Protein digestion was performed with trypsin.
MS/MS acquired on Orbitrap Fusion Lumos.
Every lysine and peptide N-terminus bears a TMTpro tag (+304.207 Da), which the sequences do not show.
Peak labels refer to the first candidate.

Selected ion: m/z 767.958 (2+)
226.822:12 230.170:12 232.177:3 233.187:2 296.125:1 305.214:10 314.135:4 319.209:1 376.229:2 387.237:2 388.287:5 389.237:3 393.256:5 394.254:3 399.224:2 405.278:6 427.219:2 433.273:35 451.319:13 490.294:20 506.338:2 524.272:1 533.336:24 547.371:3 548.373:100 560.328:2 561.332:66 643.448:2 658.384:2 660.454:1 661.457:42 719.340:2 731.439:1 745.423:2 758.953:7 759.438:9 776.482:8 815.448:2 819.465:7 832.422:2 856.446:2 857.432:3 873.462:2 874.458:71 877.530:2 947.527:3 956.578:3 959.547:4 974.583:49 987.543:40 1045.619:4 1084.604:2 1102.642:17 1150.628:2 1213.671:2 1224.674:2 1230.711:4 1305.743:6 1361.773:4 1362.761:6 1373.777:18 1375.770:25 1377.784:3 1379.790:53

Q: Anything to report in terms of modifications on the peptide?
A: The answer is no.

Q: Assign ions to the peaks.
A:
451.319: y(1)+
548.373: y(2)+
661.457: y(3)+
776.482: y(4)+
877.530: y(5)+
974.583: y(6)+
1045.619: y(7)+
1102.642: y(8)+
433.273: b(1)+
490.294: b(2)+
561.332: b(3)+
658.384: b(4)+
759.438: b(5)+
874.458: b(6)+
987.543: b(7)+
1084.604: b(8)+
643.448: y(3)-H2O+
956.578: y(6)-H2O+
856.446: b(6)-H2O+
857.432: b(6)-NH3+
405.278: a(1)+
533.336: a(3)+
731.439: a(5)+
959.547: a(7)+
758.953: precursor-H2O++
296.125: int. PTD-H2O
314.135: int. PTD
427.219: int. PTDL
524.272: int. PTDLP
305.214: tag ion

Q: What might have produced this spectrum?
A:
  QGAPTDLPK [almost certain]